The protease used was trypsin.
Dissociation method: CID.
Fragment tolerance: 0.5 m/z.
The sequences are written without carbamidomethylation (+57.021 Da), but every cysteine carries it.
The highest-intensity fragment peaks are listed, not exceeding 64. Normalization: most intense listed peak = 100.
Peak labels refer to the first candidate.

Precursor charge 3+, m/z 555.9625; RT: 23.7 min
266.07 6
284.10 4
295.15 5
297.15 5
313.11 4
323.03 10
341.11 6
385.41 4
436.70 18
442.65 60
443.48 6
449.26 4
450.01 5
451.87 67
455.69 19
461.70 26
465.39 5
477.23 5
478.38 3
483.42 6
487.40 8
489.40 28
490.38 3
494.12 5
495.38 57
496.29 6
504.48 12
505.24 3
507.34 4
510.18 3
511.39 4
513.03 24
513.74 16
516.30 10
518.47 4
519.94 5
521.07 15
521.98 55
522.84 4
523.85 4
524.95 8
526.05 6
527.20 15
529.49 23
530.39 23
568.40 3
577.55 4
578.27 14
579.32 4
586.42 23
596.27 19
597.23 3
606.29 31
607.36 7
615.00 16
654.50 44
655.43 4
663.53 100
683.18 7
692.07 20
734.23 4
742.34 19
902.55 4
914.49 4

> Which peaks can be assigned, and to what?
y6 = 606.29 | y9 = 902.55 | y9^2 = 451.87 | y10^2 = 487.40 | y12^2 = 586.42 | y13^2 = 615.00 | y14^2 = 663.53 | y14^3 = 442.65 | y15^2 = 692.07 | y15^3 = 461.70 | y16^2 = 742.34 | b3 = 284.10 | b4 = 341.11 | b7 = 596.27 | y14-18^2 = 654.50 | b3-18 = 266.07 | b4-18 = 323.03 | b6-18 = 477.23 | b7-18 = 578.27 | b12-18^2 = 521.98 | b6 or y16^3 = 495.38 | b7 iso1 = 597.23 | y6 iso1 = 607.36

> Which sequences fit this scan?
{"[Gln->pyro-Glu]-QATGPGTPAPAKPGPHAK": 0.99}

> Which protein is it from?
Voltage-dependent T-type calcium channel subunit alpha (Cacna1i, E9Q7P2, Mus musculus), residues 463 to 480.